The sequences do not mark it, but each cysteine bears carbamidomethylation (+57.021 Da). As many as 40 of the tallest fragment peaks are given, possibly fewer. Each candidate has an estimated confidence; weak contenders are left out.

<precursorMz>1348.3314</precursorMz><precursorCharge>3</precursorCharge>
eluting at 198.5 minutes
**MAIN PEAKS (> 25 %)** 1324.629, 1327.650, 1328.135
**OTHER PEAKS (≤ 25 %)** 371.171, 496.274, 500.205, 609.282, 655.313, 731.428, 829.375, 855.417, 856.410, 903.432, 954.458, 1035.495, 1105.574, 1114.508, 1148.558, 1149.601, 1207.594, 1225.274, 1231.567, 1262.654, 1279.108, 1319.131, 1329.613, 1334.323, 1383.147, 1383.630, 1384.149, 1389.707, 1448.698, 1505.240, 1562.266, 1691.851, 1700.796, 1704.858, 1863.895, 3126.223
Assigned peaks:
496.274  y4
855.417  y7
903.432  b9-H2O
1035.495  b10
1114.508  y9
1148.558  b11
1279.108  y21^2+
1319.131  y22-NH3^2+
1324.629  y11
1327.650  y22^2+
1383.147  y23-NH3^2+
1389.707  b13
1700.796  y14
1704.858  y29^2+
1863.895  y15
Rank 1: [+43.0058]-FTSAGQASKNIIQPPSCVLHYYNVPLCVTEETFTK - 90%
Calculated monoisotopic mass: 4041.9605 Da; Precursor error: +2.9 ppm; Species: Homo sapiens; Measured neutral mass: 4041.972 Da

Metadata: Sample origin: Homo sapiens. Recorded for this sample: strain: LoVo. Proteins were digested with trypsin. Fragmentation was done with HCD.